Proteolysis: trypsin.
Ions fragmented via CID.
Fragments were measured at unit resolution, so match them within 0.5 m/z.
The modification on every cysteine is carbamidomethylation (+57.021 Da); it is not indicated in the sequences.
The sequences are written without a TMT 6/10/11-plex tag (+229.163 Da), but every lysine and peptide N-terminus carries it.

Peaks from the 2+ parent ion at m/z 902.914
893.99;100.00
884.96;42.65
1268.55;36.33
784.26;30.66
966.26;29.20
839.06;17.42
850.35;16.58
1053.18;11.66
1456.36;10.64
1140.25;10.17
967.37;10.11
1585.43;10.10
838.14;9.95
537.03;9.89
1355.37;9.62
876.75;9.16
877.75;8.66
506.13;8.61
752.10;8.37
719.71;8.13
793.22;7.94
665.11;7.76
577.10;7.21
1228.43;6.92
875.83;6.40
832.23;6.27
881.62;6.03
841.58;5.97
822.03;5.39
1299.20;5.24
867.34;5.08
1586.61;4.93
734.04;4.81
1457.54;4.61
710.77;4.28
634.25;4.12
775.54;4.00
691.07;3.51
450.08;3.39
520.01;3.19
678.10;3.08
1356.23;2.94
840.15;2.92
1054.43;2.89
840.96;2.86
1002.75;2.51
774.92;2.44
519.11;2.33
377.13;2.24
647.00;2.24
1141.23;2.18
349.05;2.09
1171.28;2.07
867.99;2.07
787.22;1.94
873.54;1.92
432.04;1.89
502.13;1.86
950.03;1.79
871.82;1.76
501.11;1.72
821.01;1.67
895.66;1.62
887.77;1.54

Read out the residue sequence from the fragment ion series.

A neutral mass of 1803.813 Da follows from the precursor at m/z 902.914 with charge 2+.

y ions in order from the C-terminus, measured from water plus a proton (19.018):
y(n) 450.08: +431.06 = an unassigned stretch
y(n) 537.03: +86.95 = S
y(n) 665.11: +128.08 = Q
y(n) 752.10: +86.99 = S
y(n) 839.06: +86.96 = S
y(n) 1171.28: +332.22 = an unassigned stretch
y(n) 1228.43: +57.15 = G
y(n) 1299.20: +70.77 = A
Remaining mass between the last y ion and MH+: 505.62 = possibly E + F, or E + M(+15.99), or L/I + Y, after taking off the terminal +229.16 (order not shown)

Start at 1.007 (a proton) and follow the b series from the N-terminus:
b1 377.13: +376.12 = F with the terminal +229.16
b2 506.13: +129.00 = E
b3 577.10: +70.97 = A
b4 634.25: +57.15 = G
b5 691.07: +56.82 = G
b6 838.14: +147.07 = F
b7 966.26: +128.12 = Q
b8 1053.18: +86.92 = S
b9 1140.25: +87.07 = S
b10 1268.55: +128.30 = Q
b11 1355.37: +86.82 = S
b12 1456.36: +100.99 = T
b13 1585.43: +129.07 = E
From the final b ion to the full peptide (MH+, water subtracted): 201.38 = possibly N + S (order not shown)

The steps fix FEAGGFQSSQSTE[201.38], where a mass stands for residues that they leave open.

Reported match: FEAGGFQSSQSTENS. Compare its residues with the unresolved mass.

The gap of 201.38 is NS, calculated 201.075.
Peptide mass: 1803.811 Da (calculated).

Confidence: very high, 99%
Annotated peaks: {"377.13": "b1", "450.08": "y4", "506.13": "b2", "519.11": "y5-H2O", "520.01": "y5-NH3", "537.03": "y5", "577.10": "b3", "634.25": "b4", "647.00": "y6-H2O", "665.11": "y6", "691.07": "b5", "734.04": "y7-H2O", "752.10": "y7", "822.03": "y8-NH3", "838.14": "b6", "839.06": "y8", "840.15": "y8 M+1", "893.99": "precursor-H2O++", "966.26": "b7", "1053.18": "b8", "1140.25": "b9", "1141.23": "b9 M+1", "1171.28": "y11", "1228.43": "y12", "1268.55": "b10", "1299.20": "y13", "1355.37": "b11", "1356.23": "b11 M+1", "1456.36": "b12", "1457.54": "b12 M+1", "1585.43": "b13", "1586.61": "b13 M+1"}